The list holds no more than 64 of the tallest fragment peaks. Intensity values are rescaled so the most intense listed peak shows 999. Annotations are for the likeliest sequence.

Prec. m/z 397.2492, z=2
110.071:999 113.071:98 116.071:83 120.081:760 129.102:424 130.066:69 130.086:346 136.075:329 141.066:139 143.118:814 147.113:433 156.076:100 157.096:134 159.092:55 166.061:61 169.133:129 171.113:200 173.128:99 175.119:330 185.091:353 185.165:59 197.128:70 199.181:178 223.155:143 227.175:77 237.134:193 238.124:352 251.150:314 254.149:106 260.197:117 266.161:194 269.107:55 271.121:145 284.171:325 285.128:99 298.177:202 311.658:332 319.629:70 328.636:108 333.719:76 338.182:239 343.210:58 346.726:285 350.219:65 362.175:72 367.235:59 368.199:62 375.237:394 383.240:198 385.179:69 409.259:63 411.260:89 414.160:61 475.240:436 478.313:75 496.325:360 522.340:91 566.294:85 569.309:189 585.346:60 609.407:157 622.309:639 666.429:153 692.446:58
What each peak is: 110.071: Imm-H, 147.113: y1, 129.102: y1-H2O, 496.325: y4, 130.086: y1-NH3, 298.177: b3, 383.240: y3, 173.128: a2, 411.260: b4, 478.313: y4-H2O, 350.219: internal IHV
Candidates, best first: {"SLPIHVK": "35%", "SPLIHVK": "30%", "SLPIVHK": "10%"}
Two adjacent residues could be the other way round.
Neutral mass: 792.484 Da

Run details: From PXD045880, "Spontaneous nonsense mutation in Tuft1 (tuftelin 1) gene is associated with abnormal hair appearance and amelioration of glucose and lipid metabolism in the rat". Material from Rattus norvegicus was analysed. Enzyme: trypsin. Peptides were fragmented with HCD and the spectra were recorded on Orbitrap Exploris 480.